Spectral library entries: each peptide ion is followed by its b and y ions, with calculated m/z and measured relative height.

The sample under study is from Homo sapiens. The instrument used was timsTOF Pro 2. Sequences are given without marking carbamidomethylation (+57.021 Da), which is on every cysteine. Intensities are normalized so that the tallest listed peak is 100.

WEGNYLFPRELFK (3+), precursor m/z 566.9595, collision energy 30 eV
692.3746  100 (y11++)
789.4617  83 (y6)
936.5302  74 (y7)
468.7687  65 (y7++)
316.1292  46 (b2)
756.8959  44 (y12++)
606.8424  38 (y9++)
294.1812  37 (y2)
525.3107  36 (y8++)
663.8639  29 (y10++)
407.2653  23 (y3)
692.4090  23 (y5)
1405.6899  20 (b11)
1049.6143  19 (y8)
536.3079  17 (y4)
650.2569  17 (b5)
763.3409  12 (b6)
1212.6776  11 (y9)
646.8066  3 (b10++)

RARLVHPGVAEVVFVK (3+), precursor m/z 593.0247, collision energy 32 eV
643.3780  100 (b12++)
692.9122  80 (b13++)
593.8438  71 (b11++)
393.2496  68 (y3)
396.2367  55 (y7++)
766.4464  47 (b14++)
815.9807  43 (b15++)
522.8080  42 (y10++)
890.5346  40 (y8)
444.2697  37 (b8++)
367.2326  33 (b6++)
493.8040  31 (b9++)
492.3181  30 (y4)
775.4643  24 (y14++)
474.2816  24 (y9++)
1044.6088  20 (y10)
887.5322  20 (b8)
733.4580  11 (b6)
529.3225  6 (b10++)
791.4662  6 (y7)
591.3865  4 (y5)

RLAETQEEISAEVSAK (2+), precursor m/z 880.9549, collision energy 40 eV
404.2504  100 (y4)
305.1819  91 (y3)
691.3621  84 (y7)
470.2722  83 (b4)
828.4210  74 (b7)
1070.5476  60 (b9)
1291.6376  59 (y12)
1357.6594  50 (b12)
957.4636  45 (b8)

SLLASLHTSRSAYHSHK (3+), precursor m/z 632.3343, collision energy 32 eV
791.3976  100 (y14++)
847.9397  78 (y15++)
755.8791  58 (y13++)
712.3631  58 (y12++)
722.4196  50 (b7)
314.2074  49 (b3)
284.1717  42 (y2)
823.4672  40 (b8)
493.2518  38 (y8++)
385.2445  38 (b4)
655.8210  35 (y11++)
671.3260  31 (y5)
1173.5759  25 (y10)
1224.6696  23 (b12)
587.2916  15 (y10++)
472.2766  11 (b5)

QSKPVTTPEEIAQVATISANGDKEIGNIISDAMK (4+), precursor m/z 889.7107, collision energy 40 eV
754.9014  100 (b14++)
549.2773  93 (b10++)
641.3379  87 (b12++)
705.3672  81 (b13++)
641.3617  74 (b6)
891.4604  70 (y8)
484.7560  65 (b9++)
840.9438  65 (b16++)
745.8796  64 (y14++)
790.4199  58 (b15++)
1281.6685  58 (b12)
742.4094  55 (b7)
1173.6022  53 (y23++)
605.8193  52 (b11++)
1230.1442  44 (y24++)
948.4819  34 (y9)
664.3334  33 (y6)
1097.5474  32 (b10)
1210.6313  30 (b11)
968.5048  29 (b9)

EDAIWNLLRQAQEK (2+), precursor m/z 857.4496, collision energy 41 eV
316.1139  100 (b3)
429.1980  93 (b4)
842.4043  83 (b7)
475.2511  79 (y4)
276.1554  78 (y2)
729.3203  76 (b6)
603.3097  64 (y5)
1099.6218  64 (y9)
1285.7012  59 (y10)
1438.7438  50 (b12)
759.4108  47 (y6)
985.5789  47 (y8)
872.4948  44 (y7)
404.2140  37 (y3)
1310.6852  23 (b11)

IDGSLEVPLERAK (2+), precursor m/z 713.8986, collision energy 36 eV
714.3668  100 (b7)
615.2985  88 (b6)
713.4304  77 (y6)
374.2510  74 (y3)
1209.6473  71 (b11)
1280.6844  44 (b12)
941.5414  42 (y8)
373.1718  39 (b4)
1198.6790  31 (y11)
812.4988  27 (y7)

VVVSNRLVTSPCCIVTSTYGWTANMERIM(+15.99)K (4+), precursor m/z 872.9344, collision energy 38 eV
902.9214  100 (y15++)
952.4557  85 (y16++)
434.2742  65 (b8++)
867.5411  60 (b8)
808.8816  50 (y13++)
852.3976  47 (y14++)
1055.6207  45 (b10)
528.3140  42 (b10++)
407.2323  42 (y3)
842.9473  38 (b15++)
1008.9977  37 (y17++)
1312.7042  35 (b12)
937.4594  34 (y7)
676.8261  32 (y11++)
1352.6449  32 (y11)
768.4727  30 (b7)
823.4164  30 (y6)
1097.5533  30 (b20++)
1311.5946  29 (y22++)
328.1979  28 (b6++)
736.8710  28 (b13++)
1217.5547  26 (y20++)
692.3760  26 (y5)
1109.5442  24 (y9)
1008.4965  22 (y8)
563.3334  21 (y4)
1089.0131  20 (y18++)
968.5887  10 (b9)
793.4131  9 (b14++)
504.7519  4 (y8++)
1276.6354  4 (b23++)

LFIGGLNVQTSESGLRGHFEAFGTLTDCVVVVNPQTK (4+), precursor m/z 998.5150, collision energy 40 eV
473.2718  100 (y4)
1131.5648  99 (y20++)
785.4516  98 (y7)
442.7636  87 (y8++)
629.8267  83 (y11++)
933.9947  81 (b18++)
686.3832  77 (y6)
1007.5289  77 (b19++)
601.3708  74 (b6)
374.2438  64 (b3)
376.2191  63 (y3)
393.2294  62 (y7++)
884.5200  62 (y8)
1107.5687  61 (b21++)
1072.0502  57 (b20++)
1258.6460  56 (y11)
1143.6190  55 (y10)
1160.0756  55 (y21++)
889.4613  54 (y16++)
736.8925  50 (y13++)
1181.1029  50 (b22++)
261.1598  48 (b2)
1554.2664  46 (b29++)
1259.6631  37 (b12)
1472.7777  34 (y13)
1504.7322  32 (b28++)
431.2653  27 (b4)
587.3148  26 (y5)
814.4822  24 (b8)
983.5884  15 (y9)

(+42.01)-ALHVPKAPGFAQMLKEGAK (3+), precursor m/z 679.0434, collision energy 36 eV
364.1979  100 (b3)
638.8395  73 (y12++)
463.2664  69 (b4)
786.9319  60 (y15++)
904.4921  50 (y8)
530.8005  39 (b10++)
975.5292  36 (y9)
645.3930  32 (y6)
457.2664  30 (b9++)
836.4662  26 (y16++)
1276.6719  25 (y12)
452.7497  25 (y8++)
674.3581  24 (y13++)
695.8687  24 (b13++)
428.7556  24 (b8++)
388.7204  24 (y7++)
566.3191  24 (b11++)
590.3132  23 (y11++)
488.2682  23 (y9++)
532.3090  22 (y5)
776.4335  22 (y7)
738.4056  21 (y14++)
1179.6190  20 (y11)
1122.5975  20 (y10)
275.1714  20 (y3)
404.2140  19 (y4)
688.4141  16 (b6)
880.9794  16 (b16++)
913.5254  14 (b9)
904.9956  14 (y17++)
1060.5939  13 (b10)
1347.7090  13 (y13)
630.3484  13 (b12++)
561.8024  12 (y10++)
752.4106  12 (b14++)
816.4581  12 (b15++)
1259.6896  11 (b12)
560.3191  10 (b5)
759.4512  10 (b7)
945.0087  10 (b18++)
1131.6310  8 (b11)
1390.7300  6 (b13)
1572.8567  2 (y15)

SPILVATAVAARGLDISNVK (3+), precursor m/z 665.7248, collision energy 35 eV
792.9570  100 (y16++)
743.4229  98 (y15++)
360.2242  63 (y3)
718.4170  59 (b15++)
657.3804  56 (y13++)
1143.6481  52 (y11)
411.2602  49 (b4)
621.8619  46 (y12++)
298.1761  43 (b3)
510.3286  40 (b5)
849.4991  40 (y17++)
954.5675  39 (y19++)
675.3672  38 (y6)
906.0411  37 (y18++)
707.9042  35 (y14++)
560.3402  28 (y5)
581.3657  26 (b6)
1313.7535  19 (y13)

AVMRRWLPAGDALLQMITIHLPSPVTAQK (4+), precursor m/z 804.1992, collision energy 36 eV
827.4622  100 (y8)
627.3322  29 (b11++)
839.9641  27 (b15++)
595.8482  27 (y11++)
539.3062  26 (y10++)
1069.0923  24 (b19++)
470.7767  23 (y9++)
940.5462  23 (y9)
447.2562  22 (y4)
775.9349  21 (b14++)
646.3721  21 (y12++)
730.4094  21 (y7)
643.3774  20 (y6)
1151.1354  18 (y22++)
1067.0905  18 (y20++)
981.0663  17 (y18++)
457.2631  16 (b7++)
1253.6572  16 (b11)
346.2085  16 (y3)
1137.6217  15 (b20++)
702.9141  15 (y13++)
719.3928  14 (b13++)
962.0264  14 (b17++)
1077.6051  13 (y10)
1012.5502  12 (b18++)
662.8508  12 (b12++)
1194.1638  10 (b21++)
1291.7368  9 (y12)
905.4844  8 (b16++)
1190.6892  7 (y11)